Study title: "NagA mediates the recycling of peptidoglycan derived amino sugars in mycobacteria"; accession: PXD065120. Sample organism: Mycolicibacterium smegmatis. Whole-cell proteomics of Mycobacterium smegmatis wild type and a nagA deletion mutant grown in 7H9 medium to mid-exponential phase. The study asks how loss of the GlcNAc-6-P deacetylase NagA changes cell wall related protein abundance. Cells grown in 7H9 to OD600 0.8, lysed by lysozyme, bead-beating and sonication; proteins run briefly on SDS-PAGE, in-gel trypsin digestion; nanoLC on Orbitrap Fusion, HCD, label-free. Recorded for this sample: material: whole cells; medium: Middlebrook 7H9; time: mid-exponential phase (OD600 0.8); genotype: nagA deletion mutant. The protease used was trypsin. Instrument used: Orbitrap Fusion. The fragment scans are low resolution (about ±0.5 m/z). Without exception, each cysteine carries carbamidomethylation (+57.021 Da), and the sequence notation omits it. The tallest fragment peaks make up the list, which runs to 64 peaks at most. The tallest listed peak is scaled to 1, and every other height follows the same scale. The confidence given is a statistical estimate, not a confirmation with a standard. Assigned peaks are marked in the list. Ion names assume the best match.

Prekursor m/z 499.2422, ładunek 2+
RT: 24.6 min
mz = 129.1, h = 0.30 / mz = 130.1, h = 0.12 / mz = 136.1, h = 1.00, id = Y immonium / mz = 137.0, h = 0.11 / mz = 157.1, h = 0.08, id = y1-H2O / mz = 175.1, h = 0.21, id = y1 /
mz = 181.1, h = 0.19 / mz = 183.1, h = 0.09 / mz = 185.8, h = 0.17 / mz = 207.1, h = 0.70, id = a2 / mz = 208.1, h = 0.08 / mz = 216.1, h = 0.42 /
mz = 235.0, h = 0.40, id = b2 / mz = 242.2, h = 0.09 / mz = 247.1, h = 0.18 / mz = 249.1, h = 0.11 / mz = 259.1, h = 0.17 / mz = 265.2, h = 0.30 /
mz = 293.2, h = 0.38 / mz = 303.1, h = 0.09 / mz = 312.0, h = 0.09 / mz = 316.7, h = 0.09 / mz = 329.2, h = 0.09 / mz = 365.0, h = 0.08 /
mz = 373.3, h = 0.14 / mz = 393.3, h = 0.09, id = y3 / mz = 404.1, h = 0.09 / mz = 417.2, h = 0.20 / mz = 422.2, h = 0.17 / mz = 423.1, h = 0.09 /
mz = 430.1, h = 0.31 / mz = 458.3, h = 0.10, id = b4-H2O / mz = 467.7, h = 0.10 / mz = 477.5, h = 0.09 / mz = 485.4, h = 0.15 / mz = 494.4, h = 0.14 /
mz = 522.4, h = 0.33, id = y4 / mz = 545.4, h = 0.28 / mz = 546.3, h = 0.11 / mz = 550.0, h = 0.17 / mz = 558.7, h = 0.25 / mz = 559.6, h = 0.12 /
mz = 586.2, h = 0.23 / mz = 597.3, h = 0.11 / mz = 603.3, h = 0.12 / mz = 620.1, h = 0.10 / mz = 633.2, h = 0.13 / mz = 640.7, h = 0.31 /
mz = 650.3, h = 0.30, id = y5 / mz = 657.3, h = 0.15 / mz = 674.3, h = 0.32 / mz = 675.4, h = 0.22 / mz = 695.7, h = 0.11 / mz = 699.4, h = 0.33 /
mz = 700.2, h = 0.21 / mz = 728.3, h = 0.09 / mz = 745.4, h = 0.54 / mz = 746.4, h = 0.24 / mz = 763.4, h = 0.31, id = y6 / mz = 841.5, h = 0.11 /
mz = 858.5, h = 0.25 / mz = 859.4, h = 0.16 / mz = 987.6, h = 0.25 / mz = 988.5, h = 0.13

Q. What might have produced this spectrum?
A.
#1 AYLQEM(ox)AR (prob. 99%)

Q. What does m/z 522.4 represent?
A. It is y4 at m/z 522.4: the last 4 residues (EMAR), charge 1+.